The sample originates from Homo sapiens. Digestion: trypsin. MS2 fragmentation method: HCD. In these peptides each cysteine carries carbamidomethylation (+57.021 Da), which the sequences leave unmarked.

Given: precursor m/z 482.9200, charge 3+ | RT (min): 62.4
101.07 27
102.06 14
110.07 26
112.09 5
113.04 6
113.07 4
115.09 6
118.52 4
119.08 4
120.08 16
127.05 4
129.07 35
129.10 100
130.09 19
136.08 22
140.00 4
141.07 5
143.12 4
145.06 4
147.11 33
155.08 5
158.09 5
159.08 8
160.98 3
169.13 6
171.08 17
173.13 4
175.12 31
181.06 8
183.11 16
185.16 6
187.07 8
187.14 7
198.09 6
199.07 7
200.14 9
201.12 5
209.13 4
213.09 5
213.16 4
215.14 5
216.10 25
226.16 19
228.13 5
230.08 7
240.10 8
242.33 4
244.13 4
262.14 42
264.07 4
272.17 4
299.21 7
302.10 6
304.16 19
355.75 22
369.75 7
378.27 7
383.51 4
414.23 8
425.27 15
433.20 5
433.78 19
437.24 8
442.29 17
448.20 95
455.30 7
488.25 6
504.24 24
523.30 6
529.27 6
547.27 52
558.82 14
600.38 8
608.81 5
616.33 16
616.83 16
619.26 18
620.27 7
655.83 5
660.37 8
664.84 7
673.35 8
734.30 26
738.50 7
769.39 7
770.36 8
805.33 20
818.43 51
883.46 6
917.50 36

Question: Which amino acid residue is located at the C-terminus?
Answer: K, that is, lysine.

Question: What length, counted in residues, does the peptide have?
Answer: 14 amino acid residues.

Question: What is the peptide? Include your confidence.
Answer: TNDAKVGTLVGEDK
Estimated confidence: 99%
Other contenders: -

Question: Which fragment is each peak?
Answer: 147.11 = y1+; 262.14 = y2+; 448.20 = y4+; 547.27 = y5+; 818.43 = y8+; 917.50 = y9+; 523.30 = y10++; 558.82 = y11++; 616.33 = y12++; 673.35 = y13++; 216.10 = b2+; 129.10 = y1-H2O+; 130.09 = y1-NH3+; 244.13 = y2-H2O+; 529.27 = y5-H2O+; 664.84 = y13-NH3++; 198.09 = b2-H2O+; 199.07 = b2-NH3+; 769.39 = b8-H2O+; 770.36 = b8-NH3+; 883.46 = b9-NH3+; 302.10 = int. GED; 414.23 = int. DAKV; 102.06 = imm. E; 616.83 = y12++ isotope

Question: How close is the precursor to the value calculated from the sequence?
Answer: A theoretical m/z of 482.9193 puts the error at +1.4 ppm.

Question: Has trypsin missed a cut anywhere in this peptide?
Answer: The number of missed sites is 1: after K5.